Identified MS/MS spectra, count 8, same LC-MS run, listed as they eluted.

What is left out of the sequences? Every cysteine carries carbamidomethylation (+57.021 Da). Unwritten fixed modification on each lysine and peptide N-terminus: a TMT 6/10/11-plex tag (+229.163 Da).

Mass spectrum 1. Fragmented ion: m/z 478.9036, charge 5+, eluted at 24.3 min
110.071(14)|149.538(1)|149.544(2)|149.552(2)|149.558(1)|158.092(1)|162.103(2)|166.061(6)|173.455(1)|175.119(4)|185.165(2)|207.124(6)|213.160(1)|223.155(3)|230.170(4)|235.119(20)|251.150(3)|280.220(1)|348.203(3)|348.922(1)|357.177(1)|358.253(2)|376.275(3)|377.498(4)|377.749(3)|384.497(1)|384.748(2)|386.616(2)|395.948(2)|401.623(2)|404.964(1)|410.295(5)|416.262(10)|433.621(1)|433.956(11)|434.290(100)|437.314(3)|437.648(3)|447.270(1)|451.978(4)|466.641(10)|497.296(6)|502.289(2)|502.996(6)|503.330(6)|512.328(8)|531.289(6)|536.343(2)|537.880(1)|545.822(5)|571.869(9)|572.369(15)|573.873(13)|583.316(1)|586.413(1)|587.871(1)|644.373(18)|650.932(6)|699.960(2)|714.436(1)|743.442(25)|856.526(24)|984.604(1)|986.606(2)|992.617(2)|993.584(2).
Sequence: KAGKLDPHLVLDQLR
Confidence: very strong
Molecular formula: C100[13C]12H191N26[15N]3O27
Share of listed intensity explained: 68%
Taxon: Homo sapiens
Residues whose order the peaks leave open: K1-L5, Q13-L14
Marked peaks: y1 at 175.119, y3 at 416.262, y4 at 531.289, y5 at 644.373, y6 at 743.442, y7 at 856.526, y8 at 993.584, y8^2+ at 497.296, y9^2+ at 545.822, b5^3+ at 395.948, b6^2+ at 650.932, b6^3+ at 434.290, b7^3+ at 466.641, b8^3+ at 512.328, y1-NH3 at 158.092, int(LV-CO) at 185.165, int(PH-CO) at 207.124, int(LV) at 213.160, int(HL-CO) at 223.155, int(PH) at 235.119, int(HL) at 251.150, int(PHL) at 348.203, int(LDQ) at 357.177, int(PHLV) at 447.270, imm(H) at 110.071, intact tag at 230.170

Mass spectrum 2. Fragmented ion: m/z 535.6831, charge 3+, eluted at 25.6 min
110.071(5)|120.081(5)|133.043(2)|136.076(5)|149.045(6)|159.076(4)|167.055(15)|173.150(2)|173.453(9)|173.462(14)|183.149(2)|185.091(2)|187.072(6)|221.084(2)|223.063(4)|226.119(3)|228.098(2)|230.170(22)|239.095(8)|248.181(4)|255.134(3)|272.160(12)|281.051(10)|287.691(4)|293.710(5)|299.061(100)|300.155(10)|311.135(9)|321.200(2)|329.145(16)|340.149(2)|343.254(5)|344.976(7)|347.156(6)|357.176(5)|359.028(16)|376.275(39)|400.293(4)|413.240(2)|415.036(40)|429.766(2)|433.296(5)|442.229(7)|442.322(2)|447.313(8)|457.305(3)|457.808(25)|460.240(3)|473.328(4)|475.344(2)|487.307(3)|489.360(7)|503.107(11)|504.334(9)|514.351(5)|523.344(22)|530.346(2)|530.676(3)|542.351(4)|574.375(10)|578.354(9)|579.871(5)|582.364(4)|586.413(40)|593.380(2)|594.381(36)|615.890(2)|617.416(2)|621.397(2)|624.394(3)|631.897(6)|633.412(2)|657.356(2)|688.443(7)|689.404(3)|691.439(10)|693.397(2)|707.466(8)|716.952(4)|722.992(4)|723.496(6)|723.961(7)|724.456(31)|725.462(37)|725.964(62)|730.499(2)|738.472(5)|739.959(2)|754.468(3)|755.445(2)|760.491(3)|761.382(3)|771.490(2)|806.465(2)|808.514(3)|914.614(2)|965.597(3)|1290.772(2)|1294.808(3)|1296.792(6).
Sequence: IVKDIMAK
Confidence: strong
Molecular formula: C65[13C]12H136N13[15N]3O17S
Share of listed intensity explained: 17%
Taxon: Homo sapiens
Residues whose order the peaks leave open: none
Marked peaks: y1 at 376.275, y2 at 447.313, y3 at 578.354, y4 at 691.439, y5 at 806.465, y6^2+ at 582.364, y7^2+ at 631.897, b1 at 343.254, b2 at 442.322, b3^2+ at 400.293, b4 at 914.614, b4^2+ at 457.808, b5^2+ at 514.351, b6^2+ at 579.871, intact tag at 230.170

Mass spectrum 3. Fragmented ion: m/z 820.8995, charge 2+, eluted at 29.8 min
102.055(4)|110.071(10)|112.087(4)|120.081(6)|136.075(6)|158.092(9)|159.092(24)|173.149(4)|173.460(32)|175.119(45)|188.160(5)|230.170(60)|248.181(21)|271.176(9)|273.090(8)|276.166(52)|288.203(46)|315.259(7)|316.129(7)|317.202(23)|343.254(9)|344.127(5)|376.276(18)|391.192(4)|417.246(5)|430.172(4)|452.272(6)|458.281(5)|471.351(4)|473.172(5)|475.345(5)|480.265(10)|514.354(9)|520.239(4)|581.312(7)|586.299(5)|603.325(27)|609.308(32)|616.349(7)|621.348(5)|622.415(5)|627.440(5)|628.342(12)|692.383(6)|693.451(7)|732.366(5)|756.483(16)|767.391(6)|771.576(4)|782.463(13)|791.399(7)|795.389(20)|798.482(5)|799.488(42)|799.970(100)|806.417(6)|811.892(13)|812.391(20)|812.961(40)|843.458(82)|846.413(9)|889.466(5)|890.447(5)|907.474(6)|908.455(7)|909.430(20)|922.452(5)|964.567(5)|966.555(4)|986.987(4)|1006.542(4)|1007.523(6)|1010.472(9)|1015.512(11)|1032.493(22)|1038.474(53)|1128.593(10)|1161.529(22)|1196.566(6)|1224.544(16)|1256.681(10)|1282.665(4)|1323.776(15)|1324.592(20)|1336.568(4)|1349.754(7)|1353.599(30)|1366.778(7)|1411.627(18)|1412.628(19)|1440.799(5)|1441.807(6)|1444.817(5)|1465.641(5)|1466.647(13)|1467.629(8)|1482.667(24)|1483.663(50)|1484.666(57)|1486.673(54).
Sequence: SYEWNEWELR
Confidence: very strong
Molecular formula: C73[13C]4H106N17[15N]O22
Share of listed intensity explained: 38%
Taxon: Homo sapiens
Residues whose order the peaks leave open: none
Marked peaks: y1 at 175.119, y2 at 288.203, y3 at 417.246, y4 at 603.325, y5 at 732.366, y6 at 846.413, y7 at 1032.493, y8 at 1161.529, y9 at 1324.592, b1 at 317.202, b2 at 480.265, b3 at 609.308, b4 at 795.389, b5 at 909.430, b6 at 1038.474, b7 at 1224.544, b8 at 1353.599, y1-NH3 at 158.092, y2-NH3 at 271.176, y4-NH3 at 586.299, b8-NH3 at 1336.568, a2 at 452.272, a3 at 581.312, a4 at 767.391, a6 at 1010.472, prec-H2O^2+ at 811.892, prec-NH3^2+ at 812.391, int(EWN) at 430.172, imm(E) at 102.055, imm(R-NH3) at 112.087, imm(Y) at 136.075, imm(W) at 159.092, intact tag at 230.170

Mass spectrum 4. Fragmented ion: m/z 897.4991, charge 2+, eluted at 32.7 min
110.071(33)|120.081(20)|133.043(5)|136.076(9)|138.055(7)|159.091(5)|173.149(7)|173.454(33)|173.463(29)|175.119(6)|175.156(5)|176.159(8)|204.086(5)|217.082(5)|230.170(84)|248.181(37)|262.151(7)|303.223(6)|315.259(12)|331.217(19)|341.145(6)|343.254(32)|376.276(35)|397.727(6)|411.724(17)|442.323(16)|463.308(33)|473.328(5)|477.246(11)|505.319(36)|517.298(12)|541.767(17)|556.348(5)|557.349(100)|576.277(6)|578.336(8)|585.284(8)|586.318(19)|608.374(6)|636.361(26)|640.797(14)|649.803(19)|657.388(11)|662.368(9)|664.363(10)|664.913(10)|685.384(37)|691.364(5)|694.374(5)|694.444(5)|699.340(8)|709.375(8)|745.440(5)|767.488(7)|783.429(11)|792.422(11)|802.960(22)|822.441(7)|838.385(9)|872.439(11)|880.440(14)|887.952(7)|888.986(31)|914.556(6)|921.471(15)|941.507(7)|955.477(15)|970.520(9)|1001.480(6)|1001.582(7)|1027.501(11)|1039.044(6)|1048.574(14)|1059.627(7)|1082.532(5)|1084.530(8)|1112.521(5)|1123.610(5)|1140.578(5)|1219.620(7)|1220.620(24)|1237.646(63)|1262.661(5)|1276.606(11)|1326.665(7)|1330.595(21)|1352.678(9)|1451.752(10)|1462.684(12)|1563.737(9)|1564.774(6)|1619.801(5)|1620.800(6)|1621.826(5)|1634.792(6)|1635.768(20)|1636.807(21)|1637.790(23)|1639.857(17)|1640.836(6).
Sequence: LVDPLFSMKDGN
Confidence: very strong
Molecular formula: C75[13C]8H134N16[15N]2O23S
Share of listed intensity explained: 34%
Taxon: Homo sapiens
Residues whose order the peaks leave open: P4-L5, G11-N12
Marked peaks: y4 at 662.368, y6 at 880.440, y7 at 1027.501, y9 at 1237.646, y10 at 1352.678, y11 at 1451.752, b1 at 343.254, b2 at 442.323, b3 at 557.349, b5 at 767.488, b6 at 914.556, b7 at 1001.582, b9^2+ at 745.440, b10^2+ at 802.960, y9-NH3 at 1220.620, a1 at 315.259, prec-NH3^2+ at 888.986, int(SMKD) at 691.364, imm(F) at 120.081, intact tag at 230.170

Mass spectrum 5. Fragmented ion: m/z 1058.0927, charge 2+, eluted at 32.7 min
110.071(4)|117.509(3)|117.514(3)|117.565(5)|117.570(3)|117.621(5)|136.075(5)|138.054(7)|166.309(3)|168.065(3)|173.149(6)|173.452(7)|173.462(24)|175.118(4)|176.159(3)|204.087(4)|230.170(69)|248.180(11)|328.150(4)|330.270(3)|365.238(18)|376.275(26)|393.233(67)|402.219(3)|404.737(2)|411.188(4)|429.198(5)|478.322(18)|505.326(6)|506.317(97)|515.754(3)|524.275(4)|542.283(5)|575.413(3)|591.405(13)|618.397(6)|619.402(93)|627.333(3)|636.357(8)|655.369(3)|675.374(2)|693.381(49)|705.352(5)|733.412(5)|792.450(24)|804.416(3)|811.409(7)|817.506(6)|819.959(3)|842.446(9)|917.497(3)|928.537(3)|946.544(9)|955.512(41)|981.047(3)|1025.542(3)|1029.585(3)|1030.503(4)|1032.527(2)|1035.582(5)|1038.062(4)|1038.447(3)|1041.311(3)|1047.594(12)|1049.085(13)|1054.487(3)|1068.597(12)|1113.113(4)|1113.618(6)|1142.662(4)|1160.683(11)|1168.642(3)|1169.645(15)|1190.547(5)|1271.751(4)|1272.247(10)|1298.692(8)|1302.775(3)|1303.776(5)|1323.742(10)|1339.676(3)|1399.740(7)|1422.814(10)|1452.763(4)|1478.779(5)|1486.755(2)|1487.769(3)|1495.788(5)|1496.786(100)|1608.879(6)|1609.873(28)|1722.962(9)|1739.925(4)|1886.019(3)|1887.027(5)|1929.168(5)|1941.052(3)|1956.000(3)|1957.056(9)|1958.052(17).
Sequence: YILPTETIYVGEMK
Confidence: very strong
Molecular formula: C93[13C]8H161N17[15N]2O27S
Share of listed intensity explained: 73%
Taxon: Homo sapiens
Residues whose order the peaks leave open: none
Marked peaks: y1 at 376.275, y3 at 636.357, y4 at 693.381, y5 at 792.450, y6 at 955.512, y7 at 1068.597, y8 at 1169.645, y9 at 1298.692, y10 at 1399.740, y11 at 1496.786, y12 at 1609.873, y13 at 1722.962, b1 at 393.233, b2 at 506.317, b3 at 619.402, b5 at 817.506, b6 at 946.544, b7 at 1047.594, b8 at 1160.683, b9 at 1323.742, b10 at 1422.814, b12 at 1608.879, b13 at 1739.925, y4-H2O at 675.374, y11-H2O at 1478.779, b6-H2O at 928.537, b7-H2O at 1029.585, b8-H2O at 1142.662, a1 at 365.238, a2 at 478.322, a3 at 591.405, prec-H2O^2+ at 1049.085, int(PTE) at 328.150, int(PTET) at 429.198, int(PTETI) at 542.283, imm(Y) at 136.075, intact tag at 230.170

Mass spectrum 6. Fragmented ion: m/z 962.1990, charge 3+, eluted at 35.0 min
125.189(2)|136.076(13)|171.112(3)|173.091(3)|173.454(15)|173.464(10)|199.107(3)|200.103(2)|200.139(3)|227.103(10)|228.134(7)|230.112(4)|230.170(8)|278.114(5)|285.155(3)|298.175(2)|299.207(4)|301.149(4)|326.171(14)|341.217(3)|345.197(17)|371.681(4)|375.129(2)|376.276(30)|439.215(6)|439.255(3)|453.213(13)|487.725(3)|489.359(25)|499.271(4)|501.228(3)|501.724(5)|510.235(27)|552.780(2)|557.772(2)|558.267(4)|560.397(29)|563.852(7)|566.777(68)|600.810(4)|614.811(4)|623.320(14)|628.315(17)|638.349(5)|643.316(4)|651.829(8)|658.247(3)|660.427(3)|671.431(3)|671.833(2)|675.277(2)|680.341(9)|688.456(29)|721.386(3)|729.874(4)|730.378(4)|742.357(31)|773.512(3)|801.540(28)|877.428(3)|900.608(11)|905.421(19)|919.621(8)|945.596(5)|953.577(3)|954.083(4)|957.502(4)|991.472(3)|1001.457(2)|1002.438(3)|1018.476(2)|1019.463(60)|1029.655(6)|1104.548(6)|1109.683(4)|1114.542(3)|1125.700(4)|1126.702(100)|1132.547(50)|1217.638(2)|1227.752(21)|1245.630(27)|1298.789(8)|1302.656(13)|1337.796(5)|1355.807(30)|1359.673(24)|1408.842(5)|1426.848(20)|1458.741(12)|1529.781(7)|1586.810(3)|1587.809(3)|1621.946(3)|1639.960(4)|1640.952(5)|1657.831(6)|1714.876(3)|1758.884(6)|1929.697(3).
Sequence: DPGENYNLLGGVAGATPEVLQALK
Confidence: very strong
Molecular formula: C123[13C]8H212N30[15N]2O40
Share of listed intensity explained: 74%
Taxon: Homo sapiens
Residues whose order the peaks leave open: P2-G3
Marked peaks: y1 at 376.276, y2 at 489.359, y3 at 560.397, y4 at 688.456, y5 at 801.540, y6 at 900.608, y7 at 1029.655, y8 at 1126.702, y8^2+ at 563.852, y9 at 1227.752, y10 at 1298.789, y11 at 1355.807, y12 at 1426.848, y15 at 1639.960, b1 at 345.197, b3 at 499.271, b4 at 628.315, b5 at 742.357, b6 at 905.421, b7 at 1019.463, b8 at 1132.547, b9 at 1245.630, b10 at 1302.656, b11 at 1359.673, b12 at 1458.741, b13 at 1529.781, b14 at 1586.810, b15 at 1657.831, b16 at 1758.884, y4-NH3 at 671.431, y8-NH3 at 1109.683, y11-H2O at 1337.796, y12-H2O at 1408.842, y15-H2O at 1621.946, b7-H2O at 1001.457, b7-NH3 at 1002.438, b8-H2O at 1114.542, a6 at 877.428, a7 at 991.472, a8 at 1104.548, a9 at 1217.638, int(LG) at 171.112, int(AT) at 173.091, int(TP) at 199.107, int(QA) at 200.103, int(NL-CO) at 200.139, int(PE) at 227.103, int(NL) at 228.134, int(GAT) at 230.112, int(NY) at 278.114, int(GGVA) at 285.155, int(AGAT) at 301.149, int(PEV) at 326.171, int(NLL) at 341.217, int(PEVL) at 439.255, int(PEVLQA) at 638.349, int(PGENYN) at 675.277, imm(Y) at 136.076, intact tag at 230.170, b14 13C at 1587.809, y15 13C at 1640.952

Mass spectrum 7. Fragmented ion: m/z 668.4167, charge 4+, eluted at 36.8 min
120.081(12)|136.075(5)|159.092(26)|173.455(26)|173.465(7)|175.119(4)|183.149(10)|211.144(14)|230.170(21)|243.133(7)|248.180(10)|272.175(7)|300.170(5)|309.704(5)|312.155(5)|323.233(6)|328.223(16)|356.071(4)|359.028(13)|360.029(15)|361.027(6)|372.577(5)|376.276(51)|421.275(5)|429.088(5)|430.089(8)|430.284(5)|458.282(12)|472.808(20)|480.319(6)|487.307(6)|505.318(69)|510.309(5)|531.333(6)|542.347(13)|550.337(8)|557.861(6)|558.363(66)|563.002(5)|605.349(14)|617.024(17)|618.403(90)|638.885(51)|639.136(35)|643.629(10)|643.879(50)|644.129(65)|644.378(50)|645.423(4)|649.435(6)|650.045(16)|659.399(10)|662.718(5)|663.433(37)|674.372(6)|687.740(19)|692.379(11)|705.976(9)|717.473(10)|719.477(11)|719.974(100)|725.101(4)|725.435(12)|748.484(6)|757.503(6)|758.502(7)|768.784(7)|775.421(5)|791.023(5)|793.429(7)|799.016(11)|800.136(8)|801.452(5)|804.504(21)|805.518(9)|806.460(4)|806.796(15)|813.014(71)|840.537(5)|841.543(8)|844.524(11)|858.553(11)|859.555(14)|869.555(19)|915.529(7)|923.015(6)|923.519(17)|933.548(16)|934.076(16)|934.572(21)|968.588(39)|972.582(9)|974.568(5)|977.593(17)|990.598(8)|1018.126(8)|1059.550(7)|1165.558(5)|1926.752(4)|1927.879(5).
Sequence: LSTQVKPLIWIESVIEK
Confidence: very strong
Molecular formula: C117[13C]12H215N24[15N]3O32
Share of listed intensity explained: 49%
Taxon: Homo sapiens
Residues whose order the peaks leave open: L1-S2, V5-K6, P7-L8
Marked peaks: y1 at 376.276, y2 at 505.318, y3 at 618.403, y3^2+ at 309.704, y4 at 717.473, y5 at 804.504, y6 at 933.548, b2 at 430.284, b3 at 531.333, b4 at 659.399, b6^2+ at 558.363, b8^2+ at 663.433, b9^2+ at 719.974, b10^2+ at 813.014, b11^2+ at 869.555, b12^2+ at 934.076, b13^2+ at 977.593, y2-H2O at 487.307, y6-H2O at 915.529, b13-H2O^2+ at 968.588, b14-H2O^2+ at 1018.126, int(PL-CO) at 183.149, int(PL) at 211.144, int(IE) at 243.133, int(IW-CO) at 272.175, int(IW) at 300.170, int(PLIW) at 510.309, imm(W) at 159.092, intact tag at 230.170, b12^2+ 13C at 934.572

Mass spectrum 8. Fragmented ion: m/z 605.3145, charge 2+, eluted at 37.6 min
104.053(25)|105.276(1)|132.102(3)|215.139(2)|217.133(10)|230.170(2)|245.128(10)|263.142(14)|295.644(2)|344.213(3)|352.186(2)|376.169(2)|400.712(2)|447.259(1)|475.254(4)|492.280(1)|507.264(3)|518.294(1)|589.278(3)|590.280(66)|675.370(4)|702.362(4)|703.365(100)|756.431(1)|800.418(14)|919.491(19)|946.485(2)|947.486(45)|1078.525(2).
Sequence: NMDLPFML
Confidence: very strong
Molecular formula: C52[13C]4H89N10[15N]O14S2
Share of listed intensity explained: 94%
Taxon: Homo sapiens
Residues whose order the peaks leave open: none
Marked peaks: y1 at 132.102, y2 at 263.142, y4 at 507.264, b1 at 344.213, b2 at 475.254, b3 at 590.280, b4 at 703.365, b5 at 800.418, b6 at 947.486, b7 at 1078.525, a2 at 447.259, a4 at 675.370, a6 at 919.491, int(PF-CO) at 217.133, int(PF) at 245.128, int(PFM) at 376.169, imm(M) at 104.053, intact tag at 230.170

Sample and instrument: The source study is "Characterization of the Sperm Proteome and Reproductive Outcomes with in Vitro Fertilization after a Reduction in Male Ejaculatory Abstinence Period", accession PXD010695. The sample analysed here came from Homo sapiens. Sample conditions: material: sperm from semen; clinical group: normal. Proteolytic enzyme: trypsin. Acquisition details: instrument Orbitrap Fusion, fragmentation HCD.